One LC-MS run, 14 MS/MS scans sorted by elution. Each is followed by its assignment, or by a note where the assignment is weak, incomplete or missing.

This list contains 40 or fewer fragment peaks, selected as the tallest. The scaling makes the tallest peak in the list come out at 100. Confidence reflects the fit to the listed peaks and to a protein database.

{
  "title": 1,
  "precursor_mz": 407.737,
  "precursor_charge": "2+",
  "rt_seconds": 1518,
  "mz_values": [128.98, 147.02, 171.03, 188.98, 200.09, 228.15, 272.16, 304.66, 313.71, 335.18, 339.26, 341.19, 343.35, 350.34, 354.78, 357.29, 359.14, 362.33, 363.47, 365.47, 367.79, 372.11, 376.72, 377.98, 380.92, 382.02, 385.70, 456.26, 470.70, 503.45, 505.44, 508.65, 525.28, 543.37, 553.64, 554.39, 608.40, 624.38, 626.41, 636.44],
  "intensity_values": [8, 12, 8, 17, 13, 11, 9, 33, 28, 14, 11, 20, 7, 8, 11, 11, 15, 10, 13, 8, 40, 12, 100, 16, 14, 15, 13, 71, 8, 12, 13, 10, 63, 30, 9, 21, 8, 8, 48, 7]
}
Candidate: TST[-18.0106]SPIVK [about even, 55%] or TSTS[-18.0106]PIVK [less likely, 30%]
The peaks do not settle the modification site.
Ion assignments (top candidate):
128.98 → y1-18
147.02 → y1
171.03 → b2-18
188.98 → b2
228.15 → y2-18
272.16 → b3
313.71 → y6^2
341.19 → y3-18 or b4-18
357.29 → y7^2
359.14 → y3 or b4
456.26 → y4
543.37 → y5
608.40 → y6-18
626.41 → y6

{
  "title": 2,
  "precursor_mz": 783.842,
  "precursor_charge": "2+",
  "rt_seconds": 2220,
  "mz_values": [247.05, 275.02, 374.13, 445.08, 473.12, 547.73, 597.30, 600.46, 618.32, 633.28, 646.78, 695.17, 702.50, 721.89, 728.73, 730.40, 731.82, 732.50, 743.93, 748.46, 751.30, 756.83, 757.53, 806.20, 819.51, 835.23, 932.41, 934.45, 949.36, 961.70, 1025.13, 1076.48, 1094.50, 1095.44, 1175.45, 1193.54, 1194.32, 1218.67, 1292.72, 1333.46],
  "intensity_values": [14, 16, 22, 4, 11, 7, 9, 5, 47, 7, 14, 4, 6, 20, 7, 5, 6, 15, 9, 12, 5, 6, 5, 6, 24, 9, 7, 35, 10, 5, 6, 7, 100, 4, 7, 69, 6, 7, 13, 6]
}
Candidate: none found

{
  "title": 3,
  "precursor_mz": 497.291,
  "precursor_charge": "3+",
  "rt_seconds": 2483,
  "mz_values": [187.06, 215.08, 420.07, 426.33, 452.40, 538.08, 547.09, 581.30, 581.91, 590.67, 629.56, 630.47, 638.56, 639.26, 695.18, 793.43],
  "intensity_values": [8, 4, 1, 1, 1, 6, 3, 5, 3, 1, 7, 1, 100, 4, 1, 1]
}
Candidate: TINS[-18.0106]PLRPNQVIR [less likely, 35%]
Ion assignments:
187.06 → a2
215.08 → b2
547.09 → y9^2
581.30 → y10^2
638.56 → y11^2

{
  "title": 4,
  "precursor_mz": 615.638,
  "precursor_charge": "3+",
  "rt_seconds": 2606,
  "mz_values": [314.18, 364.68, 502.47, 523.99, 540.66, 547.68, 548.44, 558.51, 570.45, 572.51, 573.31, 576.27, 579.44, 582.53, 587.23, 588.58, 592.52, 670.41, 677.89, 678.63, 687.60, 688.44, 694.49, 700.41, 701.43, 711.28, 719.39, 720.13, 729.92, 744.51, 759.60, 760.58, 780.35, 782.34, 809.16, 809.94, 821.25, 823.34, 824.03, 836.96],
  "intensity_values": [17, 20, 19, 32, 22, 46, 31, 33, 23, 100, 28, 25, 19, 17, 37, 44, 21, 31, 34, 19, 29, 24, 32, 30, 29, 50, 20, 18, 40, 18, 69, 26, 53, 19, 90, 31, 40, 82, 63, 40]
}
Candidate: ATLTADKSSSTAYMELR [highly likely, 90%]
Modifications: none; Matched intensity: 19%; Order not shown by the fragments: A1-T2, D6-T11, Y13-R17
Ion assignments:
558.51 → y15^3
694.49 → y12^2
711.28 → y5
729.92 → y13^2
780.35 → y14^2
782.34 → y6
836.96 → y15^2

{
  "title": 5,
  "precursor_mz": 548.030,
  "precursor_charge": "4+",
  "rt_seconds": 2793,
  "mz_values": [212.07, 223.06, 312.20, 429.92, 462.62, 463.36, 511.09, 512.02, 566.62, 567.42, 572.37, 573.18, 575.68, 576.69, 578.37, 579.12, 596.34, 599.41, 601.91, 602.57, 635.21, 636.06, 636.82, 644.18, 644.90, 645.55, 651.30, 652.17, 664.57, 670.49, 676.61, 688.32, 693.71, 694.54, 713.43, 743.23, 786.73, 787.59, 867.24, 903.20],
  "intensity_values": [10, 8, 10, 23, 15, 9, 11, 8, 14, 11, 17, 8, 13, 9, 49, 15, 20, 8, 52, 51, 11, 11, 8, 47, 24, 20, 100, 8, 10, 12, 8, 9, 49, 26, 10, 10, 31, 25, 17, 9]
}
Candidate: GS[-18.0106]LFAC[+57.0215]SVVHEGLHNHLTTK [about even, 45%] or GSLFAC[+57.0215]S[-18.0106]VVHEGLHNHLTTK [less likely, 35%]
The peaks do not settle the modification site.
Ion assignments (top candidate):
212.07 → a3
575.68 → y10^2
578.37 → y15^3
599.41 → y5
601.91 → y16^3
644.18 → y11^2
670.49 → b13^2
693.71 → y12^2
713.43 → y6
743.23 → y13^2
786.73 → y14^2

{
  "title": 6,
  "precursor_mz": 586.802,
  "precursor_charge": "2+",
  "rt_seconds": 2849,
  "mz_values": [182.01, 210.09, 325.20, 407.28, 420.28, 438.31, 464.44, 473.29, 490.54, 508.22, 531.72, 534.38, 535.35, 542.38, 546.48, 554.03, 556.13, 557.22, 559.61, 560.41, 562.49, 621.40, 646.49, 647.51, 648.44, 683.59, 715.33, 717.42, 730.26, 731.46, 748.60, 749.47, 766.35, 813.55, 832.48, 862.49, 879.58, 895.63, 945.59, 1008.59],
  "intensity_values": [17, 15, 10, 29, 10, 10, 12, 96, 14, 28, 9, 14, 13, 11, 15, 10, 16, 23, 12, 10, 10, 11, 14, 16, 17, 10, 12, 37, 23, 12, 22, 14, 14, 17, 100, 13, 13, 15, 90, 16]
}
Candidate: unknown

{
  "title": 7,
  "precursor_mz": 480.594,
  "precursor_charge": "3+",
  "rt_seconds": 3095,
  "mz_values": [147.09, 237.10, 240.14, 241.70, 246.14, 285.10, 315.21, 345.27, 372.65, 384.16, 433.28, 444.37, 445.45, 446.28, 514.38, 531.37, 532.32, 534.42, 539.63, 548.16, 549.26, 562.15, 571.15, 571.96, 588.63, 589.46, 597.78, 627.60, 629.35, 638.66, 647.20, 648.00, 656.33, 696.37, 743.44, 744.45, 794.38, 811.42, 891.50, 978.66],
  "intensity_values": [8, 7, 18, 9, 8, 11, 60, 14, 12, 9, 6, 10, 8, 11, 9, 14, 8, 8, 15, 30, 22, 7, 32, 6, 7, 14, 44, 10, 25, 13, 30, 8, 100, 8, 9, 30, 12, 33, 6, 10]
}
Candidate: KGIYSFN[+0.9840]FHVVK [almost certain, 99%]
Modifications: deamidation on N7; Matched intensity: 73%; Order not shown by the fragments: G2-I3
Ion assignments:
147.09 → y1
241.70 → y4^2
246.14 → y2
315.21 → y5^2
345.27 → y3
372.65 → y6^2
444.37 → b4-18
446.28 → y7^2
531.37 → b5-18
548.16 → b9^2
562.15 → y9-18^2
571.15 → y9^2
597.78 → b10^2
629.35 → y5
647.20 → b11^2
656.33 → y11^2
696.37 → b6
744.45 → y6
794.38 → b7-17
811.42 → b7
891.50 → y7
978.66 → y8

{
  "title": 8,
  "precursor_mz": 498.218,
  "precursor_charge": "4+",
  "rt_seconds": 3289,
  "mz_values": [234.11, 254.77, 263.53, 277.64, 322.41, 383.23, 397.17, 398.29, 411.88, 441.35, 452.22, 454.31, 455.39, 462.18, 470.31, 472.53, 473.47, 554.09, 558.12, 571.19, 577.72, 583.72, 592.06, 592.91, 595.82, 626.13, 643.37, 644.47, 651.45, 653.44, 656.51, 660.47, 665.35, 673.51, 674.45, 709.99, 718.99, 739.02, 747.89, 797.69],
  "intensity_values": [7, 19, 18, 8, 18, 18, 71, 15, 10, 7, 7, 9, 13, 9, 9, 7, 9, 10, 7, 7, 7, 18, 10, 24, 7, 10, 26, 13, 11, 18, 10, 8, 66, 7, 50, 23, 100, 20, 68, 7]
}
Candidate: NTQPIMDTDGSYFVYSK + an aluminium ion in place of three protons (+23.958 Da) (site open) [about even, 40%]
Ion assignments:
234.11 → y2
322.41 → y5^2
397.17 → y3
398.29 → y3 isotope
441.35 → b4
454.31 → b8-18^2
554.09 → b5
583.72 → y10^2 or b11-18^2
592.91 → b11^2
643.37 → y5
644.47 → y5 isotope
653.44 → y11^2
665.35 → b12-18^2
674.45 → b12^2
718.99 → y12^2
747.89 → b13^2
797.69 → b14^2

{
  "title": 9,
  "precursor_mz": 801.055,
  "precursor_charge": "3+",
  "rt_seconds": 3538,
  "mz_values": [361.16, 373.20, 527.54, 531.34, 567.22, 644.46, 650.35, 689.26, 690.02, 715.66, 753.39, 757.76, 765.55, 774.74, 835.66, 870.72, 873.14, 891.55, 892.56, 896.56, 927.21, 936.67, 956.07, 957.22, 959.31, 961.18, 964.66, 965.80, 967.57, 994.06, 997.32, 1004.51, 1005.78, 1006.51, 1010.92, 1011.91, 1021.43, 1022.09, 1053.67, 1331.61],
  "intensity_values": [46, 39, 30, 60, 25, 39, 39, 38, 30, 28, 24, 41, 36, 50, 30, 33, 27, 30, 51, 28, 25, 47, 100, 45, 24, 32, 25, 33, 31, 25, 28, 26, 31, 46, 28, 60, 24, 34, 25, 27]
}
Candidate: C[+57.0215]LVVC[+57.0215]DSNPTSDPT[-18.0106]GTALGISVR [less likely, 20%] or C[+57.0215]LVVC[+57.0215]DSNPTSDPTGT[-18.0106]ALGISVR [less likely, 10%]
The peaks do not settle the modification site.
Ion assignments (top candidate):
361.16 → y3
373.20 → b3
527.54 → y11^2
531.34 → y5
644.46 → y6
715.66 → y7
927.21 → b18-18^2
964.66 → b19^2
965.80 → y19^2
1021.43 → b20^2
1053.67 → y11

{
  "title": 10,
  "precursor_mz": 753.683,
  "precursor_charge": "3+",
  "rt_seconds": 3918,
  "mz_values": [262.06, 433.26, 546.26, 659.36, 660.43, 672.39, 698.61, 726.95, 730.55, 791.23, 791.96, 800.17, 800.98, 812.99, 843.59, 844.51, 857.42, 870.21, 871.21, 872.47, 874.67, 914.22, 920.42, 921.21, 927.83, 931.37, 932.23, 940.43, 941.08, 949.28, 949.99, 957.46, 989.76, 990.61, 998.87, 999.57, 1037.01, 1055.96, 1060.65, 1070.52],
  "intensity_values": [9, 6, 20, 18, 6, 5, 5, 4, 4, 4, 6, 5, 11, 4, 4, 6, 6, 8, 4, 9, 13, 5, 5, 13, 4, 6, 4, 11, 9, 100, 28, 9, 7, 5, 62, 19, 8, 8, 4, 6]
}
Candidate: FNVGTDDIAIEESNAIINDGK and an aluminium ion in place of three protons (+23.958 Da), position not fixed by the fragments [highly likely, 90%]
Ion assignments:
262.06 → b2
433.26 → y4
546.26 → y5
659.36 → y6
660.43 → y6 isotope
730.55 → y7
791.96 → b15-18^2
800.98 → b15^2
844.51 → y8
857.42 → b16^2
921.21 → y17^2
931.37 → y9
932.23 → y9 isotope
940.43 → b9-17
941.08 → y18-18^2
949.99 → y18^2
957.46 → b9
999.57 → y19^2
1060.65 → y10
1070.52 → b10

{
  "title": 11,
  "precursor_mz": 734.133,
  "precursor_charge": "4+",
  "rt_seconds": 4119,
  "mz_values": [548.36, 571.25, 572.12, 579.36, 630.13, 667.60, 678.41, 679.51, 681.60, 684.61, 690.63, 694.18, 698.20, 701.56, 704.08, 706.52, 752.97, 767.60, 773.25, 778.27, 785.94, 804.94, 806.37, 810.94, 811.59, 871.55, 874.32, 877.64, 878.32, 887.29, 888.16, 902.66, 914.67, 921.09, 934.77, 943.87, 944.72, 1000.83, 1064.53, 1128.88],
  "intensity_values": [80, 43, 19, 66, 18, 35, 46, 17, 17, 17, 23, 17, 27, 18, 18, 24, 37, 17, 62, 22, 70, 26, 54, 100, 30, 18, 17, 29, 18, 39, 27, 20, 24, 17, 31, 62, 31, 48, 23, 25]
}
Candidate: FLEQQNQVLQ[+0.9840]TKWELLQQVDTSTR [less likely, 30%] or FLEQQN[+0.9840]QVLQTKWELLQQVDTSTR [less likely, 15%] or FLEQQNQ[+0.9840]VLQTKWELLQQVDTSTR [less likely, 10%] or FLEQQ[+0.9840]NQVLQTKWELLQQVDTSTR [less likely, 10%]
The peaks do not settle the modification site.
Ion assignments (top candidate):
579.36 → y5
678.41 → y6
679.51 → y6 isotope
806.37 → y7
943.87 → b15^2
1000.83 → b16^2
1064.53 → b17^2
1128.88 → b18^2

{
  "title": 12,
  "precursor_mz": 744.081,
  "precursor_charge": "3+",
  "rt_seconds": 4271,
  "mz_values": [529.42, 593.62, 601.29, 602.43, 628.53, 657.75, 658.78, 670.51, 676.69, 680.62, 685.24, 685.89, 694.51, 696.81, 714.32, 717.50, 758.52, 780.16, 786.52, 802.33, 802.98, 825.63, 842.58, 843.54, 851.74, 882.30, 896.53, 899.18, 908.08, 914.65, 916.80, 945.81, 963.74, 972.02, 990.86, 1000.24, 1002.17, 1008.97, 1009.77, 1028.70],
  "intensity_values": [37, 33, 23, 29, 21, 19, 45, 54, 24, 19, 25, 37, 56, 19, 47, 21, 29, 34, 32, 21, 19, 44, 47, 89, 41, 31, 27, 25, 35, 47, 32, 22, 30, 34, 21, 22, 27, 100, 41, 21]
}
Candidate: SNTNNKGLFQVLAGGTVLQLR [highly likely, 90%]
Modifications: none; Matched intensity: 36%; Protein match: Complement C1q subcomponent subunit A (C1qa, P98086); Taxon: Mus musculus; Order not shown by the fragments: S1-V11, G15-T16, L18-Q19
Ion assignments:
529.42 → y4
602.43 → b11^2
628.53 → y5
658.78 → b12^2
694.51 → b13^2
786.52 → y7
802.33 → b16^2
843.54 → y8
851.74 → b17^2
896.53 → y9-18
914.65 → y9
972.02 → b19^2
1028.70 → b20^2

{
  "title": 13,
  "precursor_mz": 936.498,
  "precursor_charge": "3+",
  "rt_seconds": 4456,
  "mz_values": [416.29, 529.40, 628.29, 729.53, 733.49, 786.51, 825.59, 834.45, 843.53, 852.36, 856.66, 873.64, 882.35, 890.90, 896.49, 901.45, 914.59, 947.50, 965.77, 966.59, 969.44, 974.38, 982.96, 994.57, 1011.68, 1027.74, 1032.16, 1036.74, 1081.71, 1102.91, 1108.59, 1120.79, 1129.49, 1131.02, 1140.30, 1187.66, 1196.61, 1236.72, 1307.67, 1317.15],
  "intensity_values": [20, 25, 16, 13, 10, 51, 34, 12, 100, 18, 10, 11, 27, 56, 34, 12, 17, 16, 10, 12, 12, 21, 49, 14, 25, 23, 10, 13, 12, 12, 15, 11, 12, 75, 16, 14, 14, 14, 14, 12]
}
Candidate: DSLSFSNTNNK[+27.9949]GLFQVLAGGTVLQLR [about even, 50%] or DSLSFSNT[+27.9949]NNKGLFQVLAGGTVLQLR [less likely, 15%] or DSLSFS[+27.9949]NTNNKGLFQVLAGGTVLQLR [less likely, 10%]
The peaks do not settle the modification site.
Ion assignments (top candidate):
416.29 → y3
529.40 → y4
729.53 → y6
786.51 → y7
825.59 → y23-18^3 or y8-18
834.45 → b8-18
843.53 → y8
852.36 → b8
890.90 → b16^2
914.59 → y9
947.50 → b17^2
966.59 → b9
982.96 → b18^2
1011.68 → b19^2
1027.74 → y10
1081.71 → b21-18^2
1120.79 → y21-18^2
1131.02 → b22-18^2
1140.30 → b22^2
1187.66 → b23-18^2
1196.61 → b23^2
1236.72 → b11 or y12-18
1317.15 → b25^2

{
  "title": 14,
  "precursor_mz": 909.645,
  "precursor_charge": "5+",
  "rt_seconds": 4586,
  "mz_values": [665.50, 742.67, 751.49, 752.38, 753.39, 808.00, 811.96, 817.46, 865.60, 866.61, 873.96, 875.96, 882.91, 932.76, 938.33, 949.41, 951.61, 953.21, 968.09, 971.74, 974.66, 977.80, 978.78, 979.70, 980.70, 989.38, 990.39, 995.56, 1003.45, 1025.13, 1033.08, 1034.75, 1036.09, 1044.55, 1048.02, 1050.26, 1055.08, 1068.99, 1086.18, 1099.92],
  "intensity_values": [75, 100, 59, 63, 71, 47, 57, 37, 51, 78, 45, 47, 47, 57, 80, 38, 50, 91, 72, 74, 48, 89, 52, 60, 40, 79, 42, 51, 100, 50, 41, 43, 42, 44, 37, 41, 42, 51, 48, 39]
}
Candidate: LDNLQQEIDFLTALYQAELSQMQTQISETNVILSM[+15.9949]DNNR at M+1 [less likely, 30%]
Ion assignments:
665.50 → y5
752.38 → y6
865.60 → y7

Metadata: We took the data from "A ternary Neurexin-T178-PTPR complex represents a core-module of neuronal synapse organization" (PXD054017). Organisms in this study: Mus musculus and Rattus norvegicus. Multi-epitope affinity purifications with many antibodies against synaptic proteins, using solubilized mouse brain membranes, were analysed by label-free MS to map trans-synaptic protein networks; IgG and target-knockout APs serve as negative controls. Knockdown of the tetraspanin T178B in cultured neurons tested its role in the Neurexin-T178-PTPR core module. Conditions of this sample: material: brain membrane fraction; genotype: HA-CBLN1 knock-in; treatment: affinity purification with anti-HA-CBLN1; method: Orbitrap Elite, CID top10. The proteins were cleaved with trypsin. MS2 resolution: low (0.5 m/z tolerance).